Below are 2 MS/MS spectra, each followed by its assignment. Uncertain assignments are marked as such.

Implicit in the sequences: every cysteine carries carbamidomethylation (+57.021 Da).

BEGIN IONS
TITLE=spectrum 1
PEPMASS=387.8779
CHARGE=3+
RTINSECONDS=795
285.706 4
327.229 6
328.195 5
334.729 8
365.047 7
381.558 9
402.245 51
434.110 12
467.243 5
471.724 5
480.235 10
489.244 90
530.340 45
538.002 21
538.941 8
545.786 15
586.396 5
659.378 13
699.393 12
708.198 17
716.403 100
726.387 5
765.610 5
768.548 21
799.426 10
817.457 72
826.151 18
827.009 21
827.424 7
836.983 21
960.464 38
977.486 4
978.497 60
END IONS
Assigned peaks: {"402.245": "y4", "530.340": "y5 +K", "659.378": "y6 +E", "716.403": "y7 +G", "817.457": "y8 +T", "977.486": "y9 +C", "489.244": "y9^2+", "545.786": "y10^2+ +L", "328.195": "y3-NH3", "960.464": "y9-NH3", "480.235": "y9-H2O^2+"}
Candidate: ALCTGEKGVGR[Methyl] [moderate, 80%]; alternatively ALCTGEK[Methyl]GVGR [very weak, 5%]

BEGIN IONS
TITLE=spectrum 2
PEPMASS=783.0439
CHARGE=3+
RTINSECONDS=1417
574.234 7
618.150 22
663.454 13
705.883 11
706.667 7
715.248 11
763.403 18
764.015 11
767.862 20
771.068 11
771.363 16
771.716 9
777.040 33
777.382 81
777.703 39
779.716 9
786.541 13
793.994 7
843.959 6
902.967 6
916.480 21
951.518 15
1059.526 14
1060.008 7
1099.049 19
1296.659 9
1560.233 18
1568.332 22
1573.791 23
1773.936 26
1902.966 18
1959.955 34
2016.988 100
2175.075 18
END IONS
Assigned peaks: {"1573.791": "y13", "1773.936": "y15 +SI", "1902.966": "y16 +E", "1959.955": "y17 +G", "2016.988": "y18 +G", "1059.526": "y19^2+ +T", "2175.075": "y20 +G", "777.040": "precursor-H2O^3+"}
Candidate: GN[Deamidated]GTGGESIYGEKFADENFLLK [moderate, 70%]

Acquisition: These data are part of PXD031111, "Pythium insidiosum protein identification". The biological material was derived from Pythium sp. PV So7. Proteins were cut into peptides with trypsin. Mass spectrometer used: Bruker Daltonics micrOTOF series.